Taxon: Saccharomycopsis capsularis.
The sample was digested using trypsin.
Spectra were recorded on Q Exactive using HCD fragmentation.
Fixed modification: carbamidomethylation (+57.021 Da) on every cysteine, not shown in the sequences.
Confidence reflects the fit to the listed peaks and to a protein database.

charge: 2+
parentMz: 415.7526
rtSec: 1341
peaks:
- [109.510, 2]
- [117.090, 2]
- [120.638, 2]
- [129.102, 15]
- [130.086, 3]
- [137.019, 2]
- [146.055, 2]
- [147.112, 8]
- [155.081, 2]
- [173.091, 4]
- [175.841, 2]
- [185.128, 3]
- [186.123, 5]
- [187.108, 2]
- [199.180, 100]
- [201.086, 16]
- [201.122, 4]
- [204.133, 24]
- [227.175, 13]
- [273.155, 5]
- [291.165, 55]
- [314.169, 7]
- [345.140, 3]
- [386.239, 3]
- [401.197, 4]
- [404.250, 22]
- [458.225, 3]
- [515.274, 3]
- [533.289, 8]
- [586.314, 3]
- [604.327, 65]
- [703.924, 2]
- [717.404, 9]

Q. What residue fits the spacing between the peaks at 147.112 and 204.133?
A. The match is glycine (G): gap 57.021, residue mass 57.021.

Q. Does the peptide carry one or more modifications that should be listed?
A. The answer is no.

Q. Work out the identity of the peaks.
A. 147.11 = y1, 204.13 = y2, 291.17 = y3, 404.25 = y4, 533.29 = y5, 604.33 = y6, 717.40 = y7, 227.18 = b2, 129.10 = y1-H2O, 130.09 = y1-NH3, 186.12 = y2-H2O, 187.11 = y2-NH3, 273.16 = y3-H2O, 386.24 = y4-H2O, 515.27 = y5-H2O, 586.31 = y6-H2O, 199.18 = a2, 173.09 = internal AE-CO, 185.13 = internal IA, 201.09 = internal AE, 201.12 = internal IS, 314.17 = internal IAE

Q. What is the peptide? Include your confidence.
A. LIAEISGK - firm

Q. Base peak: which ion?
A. m/z: 199.180 | Ion: a2 | Description: the first 2 residues (LI), charge 1+, minus CO

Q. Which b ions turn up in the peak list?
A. b2.

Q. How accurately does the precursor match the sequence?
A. m/z (calc) = 415.7527; error = -0.3 ppm.